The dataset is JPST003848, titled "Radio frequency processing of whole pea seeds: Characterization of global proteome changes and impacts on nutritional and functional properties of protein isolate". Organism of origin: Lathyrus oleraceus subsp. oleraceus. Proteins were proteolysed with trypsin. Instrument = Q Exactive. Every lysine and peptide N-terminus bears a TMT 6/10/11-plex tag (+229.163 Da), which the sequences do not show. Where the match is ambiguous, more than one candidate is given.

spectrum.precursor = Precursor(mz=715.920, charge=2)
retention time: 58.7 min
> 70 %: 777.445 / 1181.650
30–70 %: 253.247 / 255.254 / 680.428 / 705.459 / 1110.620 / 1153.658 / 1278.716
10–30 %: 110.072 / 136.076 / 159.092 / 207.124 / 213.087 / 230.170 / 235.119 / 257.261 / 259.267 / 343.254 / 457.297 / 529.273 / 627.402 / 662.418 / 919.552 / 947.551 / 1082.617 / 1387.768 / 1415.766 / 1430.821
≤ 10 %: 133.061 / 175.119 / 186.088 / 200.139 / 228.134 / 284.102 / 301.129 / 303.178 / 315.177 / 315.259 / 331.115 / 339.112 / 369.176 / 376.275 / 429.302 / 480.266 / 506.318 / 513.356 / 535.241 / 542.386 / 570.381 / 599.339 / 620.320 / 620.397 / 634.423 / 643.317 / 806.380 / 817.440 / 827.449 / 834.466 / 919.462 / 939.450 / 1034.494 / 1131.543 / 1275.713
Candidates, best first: {"YSFLSVEK": "55%"}
Interpreted peaks: 230.170 is tag ion, 1430.821 is p, 136.076 is Y immonium, 376.275 is y1, 827.449 is b5, 480.266 is b2, 599.339 is a3